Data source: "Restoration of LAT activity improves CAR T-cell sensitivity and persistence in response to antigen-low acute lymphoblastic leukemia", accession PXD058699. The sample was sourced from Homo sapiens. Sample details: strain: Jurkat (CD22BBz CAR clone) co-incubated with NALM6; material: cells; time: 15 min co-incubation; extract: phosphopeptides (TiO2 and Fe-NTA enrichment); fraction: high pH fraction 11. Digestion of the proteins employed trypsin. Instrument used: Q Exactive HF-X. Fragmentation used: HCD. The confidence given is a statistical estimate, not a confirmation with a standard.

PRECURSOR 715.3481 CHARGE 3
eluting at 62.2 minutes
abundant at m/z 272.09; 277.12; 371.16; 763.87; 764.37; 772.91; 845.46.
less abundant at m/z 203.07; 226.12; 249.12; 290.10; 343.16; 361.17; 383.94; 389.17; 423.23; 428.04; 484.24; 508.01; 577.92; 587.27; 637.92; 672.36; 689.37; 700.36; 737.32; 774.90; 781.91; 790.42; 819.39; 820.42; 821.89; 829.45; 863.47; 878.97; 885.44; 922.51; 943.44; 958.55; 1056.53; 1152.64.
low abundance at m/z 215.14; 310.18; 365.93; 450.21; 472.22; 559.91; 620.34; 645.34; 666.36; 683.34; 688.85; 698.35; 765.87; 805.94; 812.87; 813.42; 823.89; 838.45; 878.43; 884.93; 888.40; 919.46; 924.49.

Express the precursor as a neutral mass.
2143.022 Da, found by subtracting 1.00728 from the m/z and multiplying the difference by 3.

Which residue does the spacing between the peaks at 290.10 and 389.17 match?
The match is valine (V): gap 99.07, residue mass 99.07.

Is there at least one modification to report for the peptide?
Yep: phosphorylation on S17 and a heavy SILAC label on R20.

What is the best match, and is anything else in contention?
SDSVLPASHGHLPQAGS(+79.97)LER(+6.02) (0.99)

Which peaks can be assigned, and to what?
  203.07 b2
  226.12 internal PQ
  272.09 b3-18
  290.10 b3
  310.18 y2
  361.17 a4
  371.16 b4-18
  389.17 b4
  450.21 internal PASHG
  472.22 y8^2
  484.24 b5-18
  587.27 internal PASHGH
  620.34 y6-98
  645.34 y12-98^2
  688.85 y13-98^2
  772.91 y15-98^2
  821.89 y15^2
  829.45 y16-98^2
  845.46 y8-98
  878.43 y16^2
  919.46 y17-17^2
  922.51 y18-98^2
  943.44 y8
  958.55 y9-98
  1056.53 y9
  1152.64 y11-98

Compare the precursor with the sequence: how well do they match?
Expected m/z 715.3458; deviation +3.3 ppm.

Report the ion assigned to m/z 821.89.
You are looking at y15^2 at m/z 821.89, which corresponds to the last 15 residues (PASHGHLPQAGSLER), charge 2+.

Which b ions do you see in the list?
b2, b3 and b4.

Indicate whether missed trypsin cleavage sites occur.
No missed sites.